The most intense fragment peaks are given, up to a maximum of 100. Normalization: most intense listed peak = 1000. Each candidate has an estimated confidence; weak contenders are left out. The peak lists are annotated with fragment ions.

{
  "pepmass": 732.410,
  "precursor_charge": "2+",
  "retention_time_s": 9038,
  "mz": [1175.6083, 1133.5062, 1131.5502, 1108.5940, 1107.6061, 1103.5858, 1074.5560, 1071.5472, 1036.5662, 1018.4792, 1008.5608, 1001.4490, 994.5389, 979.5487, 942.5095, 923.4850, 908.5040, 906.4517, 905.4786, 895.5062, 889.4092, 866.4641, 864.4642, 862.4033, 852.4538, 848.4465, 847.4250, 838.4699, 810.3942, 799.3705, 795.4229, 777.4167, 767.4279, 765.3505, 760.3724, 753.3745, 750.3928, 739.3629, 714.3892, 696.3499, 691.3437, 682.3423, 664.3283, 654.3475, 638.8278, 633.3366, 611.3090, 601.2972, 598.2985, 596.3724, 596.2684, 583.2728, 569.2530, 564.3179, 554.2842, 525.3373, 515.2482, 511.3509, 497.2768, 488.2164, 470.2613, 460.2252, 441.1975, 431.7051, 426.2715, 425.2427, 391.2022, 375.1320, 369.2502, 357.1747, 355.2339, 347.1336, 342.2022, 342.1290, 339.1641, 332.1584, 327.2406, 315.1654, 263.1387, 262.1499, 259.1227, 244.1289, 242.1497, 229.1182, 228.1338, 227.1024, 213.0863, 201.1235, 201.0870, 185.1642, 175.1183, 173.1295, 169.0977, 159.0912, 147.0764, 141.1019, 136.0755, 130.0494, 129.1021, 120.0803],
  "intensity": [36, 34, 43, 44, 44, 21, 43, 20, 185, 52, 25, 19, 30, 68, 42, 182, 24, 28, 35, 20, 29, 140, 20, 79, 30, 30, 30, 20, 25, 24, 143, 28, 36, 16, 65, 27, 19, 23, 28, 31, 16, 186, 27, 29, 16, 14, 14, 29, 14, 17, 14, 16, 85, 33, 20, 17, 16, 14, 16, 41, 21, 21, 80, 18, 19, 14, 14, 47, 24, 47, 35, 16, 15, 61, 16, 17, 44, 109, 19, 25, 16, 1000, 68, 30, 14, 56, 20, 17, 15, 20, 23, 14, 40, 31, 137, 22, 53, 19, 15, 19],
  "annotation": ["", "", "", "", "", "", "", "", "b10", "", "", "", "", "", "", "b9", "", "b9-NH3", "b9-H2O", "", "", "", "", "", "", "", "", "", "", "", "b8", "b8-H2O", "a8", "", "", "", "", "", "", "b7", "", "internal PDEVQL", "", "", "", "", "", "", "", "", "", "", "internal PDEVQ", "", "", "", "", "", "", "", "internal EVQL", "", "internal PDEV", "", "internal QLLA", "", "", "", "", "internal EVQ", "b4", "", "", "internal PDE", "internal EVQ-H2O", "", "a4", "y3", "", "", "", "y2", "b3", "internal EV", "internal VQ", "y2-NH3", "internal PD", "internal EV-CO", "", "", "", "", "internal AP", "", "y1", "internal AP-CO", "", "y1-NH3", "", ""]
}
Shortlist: {"LAGLPDEVQLLAPQ": "98%"}
PTMs: none
Chemical formula: C66H110N16O21
Monoisotopic mass: 1462.8031 Da
Share of listed intensity explained: 59%
Cleavages seen: 9 of 13
Measured neutral mass: 1462.805 Da
Specificity: one end was not made by the enzyme
Order not fixed by the main ion series: L1-G3, P5-E7

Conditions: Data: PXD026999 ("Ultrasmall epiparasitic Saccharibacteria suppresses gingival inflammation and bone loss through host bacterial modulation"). The sample derives from Schaalia odontolytica. Sample conditions: material: cell wall; medium: brain heart infusion (BHI) broth; time: 24 h growth; extract: mutanolysin-released cell wall proteins. Digest: trypsin. Note that the instrument was Orbitrap Fusion.